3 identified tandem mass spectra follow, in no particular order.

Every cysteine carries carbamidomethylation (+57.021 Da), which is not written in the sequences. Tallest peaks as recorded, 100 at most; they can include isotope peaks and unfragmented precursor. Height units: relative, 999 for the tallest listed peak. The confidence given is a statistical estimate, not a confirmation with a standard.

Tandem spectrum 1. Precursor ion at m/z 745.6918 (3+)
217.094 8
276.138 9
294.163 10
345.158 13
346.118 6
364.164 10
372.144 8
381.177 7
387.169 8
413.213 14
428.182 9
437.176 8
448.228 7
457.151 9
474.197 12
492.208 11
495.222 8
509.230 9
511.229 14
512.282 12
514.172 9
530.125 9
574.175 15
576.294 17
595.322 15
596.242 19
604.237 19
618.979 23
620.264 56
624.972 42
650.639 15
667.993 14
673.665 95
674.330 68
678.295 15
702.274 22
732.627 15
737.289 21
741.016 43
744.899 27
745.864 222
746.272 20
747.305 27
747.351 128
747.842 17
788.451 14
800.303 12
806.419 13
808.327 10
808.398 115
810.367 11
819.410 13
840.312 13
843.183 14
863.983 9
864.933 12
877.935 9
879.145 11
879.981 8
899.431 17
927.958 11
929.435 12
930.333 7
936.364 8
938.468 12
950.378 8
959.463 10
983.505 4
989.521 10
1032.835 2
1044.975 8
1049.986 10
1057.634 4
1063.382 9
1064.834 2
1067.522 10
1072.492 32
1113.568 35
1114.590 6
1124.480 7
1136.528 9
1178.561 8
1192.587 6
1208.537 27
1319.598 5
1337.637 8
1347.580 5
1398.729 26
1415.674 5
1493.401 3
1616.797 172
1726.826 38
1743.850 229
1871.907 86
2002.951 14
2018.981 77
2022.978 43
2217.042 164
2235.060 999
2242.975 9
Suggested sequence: TDFQQGCAK[+86.0368]TLYHSVHEK
Match probability: 0.85
Other candidates: anything else (0.15)
Chemical formula: C97H147N27O32S
Bond coverage: 10 of 17
Protein match: Persulfide dioxygenase ETHE1, mitochondrial (Ethe1, Q9DCM0)
Residues: 164-181
Peak assignments: 413.21 (y3); 512.28 (y4); 899.43 (y7); 1113.57 (y9); 1398.73 (y11); 808.40 (y13++); 1743.85 (y14); 1871.91 (y15); 2018.98 (y16); 673.67 (y16+++); 492.21 (b4); 620.26 (b5); 1044.98 (b17++); 1726.83 (y14-NH3); 474.20 (b4-H2O); 1319.60 (b11-NH3); 810.37 (b13-NH3++); 2235.06 (p); 346.12 (internal-QGC)

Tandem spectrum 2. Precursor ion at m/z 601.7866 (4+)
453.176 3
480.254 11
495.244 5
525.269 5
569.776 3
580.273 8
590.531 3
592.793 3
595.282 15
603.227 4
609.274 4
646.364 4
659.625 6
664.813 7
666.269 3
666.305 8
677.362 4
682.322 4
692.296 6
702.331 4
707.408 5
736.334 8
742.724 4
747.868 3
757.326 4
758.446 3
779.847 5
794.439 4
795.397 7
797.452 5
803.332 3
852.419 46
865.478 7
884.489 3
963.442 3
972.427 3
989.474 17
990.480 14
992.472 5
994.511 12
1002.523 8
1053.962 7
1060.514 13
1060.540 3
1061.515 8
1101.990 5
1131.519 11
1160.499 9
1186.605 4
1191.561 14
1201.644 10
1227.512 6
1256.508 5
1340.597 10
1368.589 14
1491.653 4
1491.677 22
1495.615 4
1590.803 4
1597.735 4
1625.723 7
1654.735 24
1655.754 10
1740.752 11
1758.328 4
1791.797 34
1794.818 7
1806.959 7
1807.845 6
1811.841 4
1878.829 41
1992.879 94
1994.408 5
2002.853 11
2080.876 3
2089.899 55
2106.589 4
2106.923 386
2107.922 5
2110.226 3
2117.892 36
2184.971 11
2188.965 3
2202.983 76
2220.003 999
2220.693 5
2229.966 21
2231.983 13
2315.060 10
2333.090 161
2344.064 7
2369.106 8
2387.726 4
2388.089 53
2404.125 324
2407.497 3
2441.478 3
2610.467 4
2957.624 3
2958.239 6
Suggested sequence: ALLNNSHYYHMAHGK[+72.0211]DFASR
Match probability: 0.85
Other candidates: anything else (0.15)
Chemical formula: C106H154N32O31S
Bond coverage: 16 of 19
Protein match: Dihydrolipoyl dehydrogenase, mitochondrial (Dld, O08749)
Residues: 90-109
Peak assignments: 480.25 (y4); 595.28 (y5); 795.40 (y6); 852.42 (y7); 989.47 (y8); 495.24 (y8++); 1060.51 (y9); 1191.56 (y10); 664.81 (y11++); 1491.68 (y12); 1654.74 (y13); 1791.80 (y14); 1878.83 (y15); 1992.88 (y16); 2106.92 (y17); 1053.96 (y17++); 2220.00 (y18); 2333.09 (y19); 2089.90 (y17-NH3); 2202.98 (y18-NH3); 1101.99 (y18-NH3++); 2315.06 (y19-H2O); 2404.13 (p); 990.48 (y8 iso1); 1061.52 (y9 iso1); 2107.92 (y17 iso1)

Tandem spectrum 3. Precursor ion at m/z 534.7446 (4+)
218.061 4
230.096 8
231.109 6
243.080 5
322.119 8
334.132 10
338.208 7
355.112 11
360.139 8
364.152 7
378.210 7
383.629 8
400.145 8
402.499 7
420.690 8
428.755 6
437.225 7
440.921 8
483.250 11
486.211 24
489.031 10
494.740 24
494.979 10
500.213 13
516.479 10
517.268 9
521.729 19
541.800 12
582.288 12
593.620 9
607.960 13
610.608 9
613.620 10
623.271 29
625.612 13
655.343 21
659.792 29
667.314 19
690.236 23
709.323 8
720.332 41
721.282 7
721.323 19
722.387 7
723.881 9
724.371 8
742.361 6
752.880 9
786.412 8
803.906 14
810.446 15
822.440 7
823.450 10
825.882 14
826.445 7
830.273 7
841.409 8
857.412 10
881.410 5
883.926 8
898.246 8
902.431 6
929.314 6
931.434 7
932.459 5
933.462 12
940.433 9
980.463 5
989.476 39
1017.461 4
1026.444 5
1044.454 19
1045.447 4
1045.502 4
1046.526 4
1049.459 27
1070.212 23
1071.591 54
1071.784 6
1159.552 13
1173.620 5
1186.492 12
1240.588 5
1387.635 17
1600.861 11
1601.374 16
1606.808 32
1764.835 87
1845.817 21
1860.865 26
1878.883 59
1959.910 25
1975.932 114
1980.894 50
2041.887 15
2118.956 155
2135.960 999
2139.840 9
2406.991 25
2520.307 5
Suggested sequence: CPNCGTHYK[+86.0368]LVPHQMAH
Match probability: 0.85
Other candidates: anything else (0.15)
Chemical formula: C91H138N28O26S3
Bond coverage: 9 of 16
Peak assignments: 486.21 (y4); 623.27 (y5); 720.33 (y6); 655.34 (y10++); 437.23 (y10+++); 1764.84 (y14); 1878.88 (y15); 1975.93 (y16); 494.74 (y16++++); 690.24 (b6); 825.88 (b13++); 1980.89 (b16); 1860.87 (y15-H2O); 931.43 (y15-NH3++); 355.11 (b3-NH3); 230.10 (a2); 2135.96 (p)

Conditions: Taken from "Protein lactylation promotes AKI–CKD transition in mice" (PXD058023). Sample organism: Mus musculus. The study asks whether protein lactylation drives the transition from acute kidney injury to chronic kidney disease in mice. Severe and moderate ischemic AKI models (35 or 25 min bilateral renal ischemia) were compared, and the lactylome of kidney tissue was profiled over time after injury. The protein sample was treated with trypsin for digestion. Spectra from timsTOF Pro. Peaks come from MaxQuant's processed lists, in which most multiply charged fragments are given as 1+.